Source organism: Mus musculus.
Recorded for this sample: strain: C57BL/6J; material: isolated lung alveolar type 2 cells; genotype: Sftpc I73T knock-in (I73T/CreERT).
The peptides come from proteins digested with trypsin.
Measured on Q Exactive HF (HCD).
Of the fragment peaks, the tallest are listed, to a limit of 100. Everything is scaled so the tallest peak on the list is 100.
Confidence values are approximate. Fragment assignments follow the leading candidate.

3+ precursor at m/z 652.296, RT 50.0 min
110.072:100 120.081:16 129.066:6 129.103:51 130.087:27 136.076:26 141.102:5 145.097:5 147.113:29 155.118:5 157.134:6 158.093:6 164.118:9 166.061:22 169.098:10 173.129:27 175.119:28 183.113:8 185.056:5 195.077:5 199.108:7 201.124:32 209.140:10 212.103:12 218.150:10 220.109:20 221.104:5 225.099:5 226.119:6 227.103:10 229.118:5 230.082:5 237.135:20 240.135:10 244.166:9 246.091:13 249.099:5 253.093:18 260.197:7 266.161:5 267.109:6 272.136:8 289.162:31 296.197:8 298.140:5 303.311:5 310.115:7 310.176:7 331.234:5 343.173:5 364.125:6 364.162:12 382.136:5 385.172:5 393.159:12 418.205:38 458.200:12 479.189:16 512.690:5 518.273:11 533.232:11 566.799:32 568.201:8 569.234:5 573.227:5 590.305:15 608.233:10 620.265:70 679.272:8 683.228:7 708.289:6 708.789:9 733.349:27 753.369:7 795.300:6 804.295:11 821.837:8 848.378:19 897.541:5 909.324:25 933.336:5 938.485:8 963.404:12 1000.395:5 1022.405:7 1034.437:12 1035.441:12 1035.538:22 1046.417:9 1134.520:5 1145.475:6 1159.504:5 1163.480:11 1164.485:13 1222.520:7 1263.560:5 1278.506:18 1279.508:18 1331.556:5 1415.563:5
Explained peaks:
ion	m/z
y1 +R	175.12
y2 +N	289.16
y3 +E	418.21
y4 +D	533.23
y5 +S	620.27
y6 +I	733.35
y7 +D	848.38
y8 +D	963.40
y9 +A	1034.44
y10 +E	1163.48
y11 +D	1278.51
y12 +H	1415.56
y12 2+	708.29
b2 +IS	201.12
b11	1222.52
y1-NH3	158.09
y2-NH3	272.14
y10-H2O	1145.48
b2-H2O	183.11
b3-H2O	296.20
a2	173.13
int. EHD-H2O	364.13
int. PEH	364.16
int. EHD	382.14
int. PEHD	479.19
int. PEHDE	608.23
int. PEHDEA	679.27
Imm-H	110.07
y12 2+ iso1	708.79
y9 iso1	1035.44
y10 iso1	1164.49
y11 iso1	1279.51
Proposed sequence: ISIPEHDEADDISDENR
Probability correct: 99%
PTMs: none
Monoisotopic mass: 1953.8552 Da
From protein: CD166 antigen (Alcam, Q61490)
Location: 503-519
Taxon: Mus musculus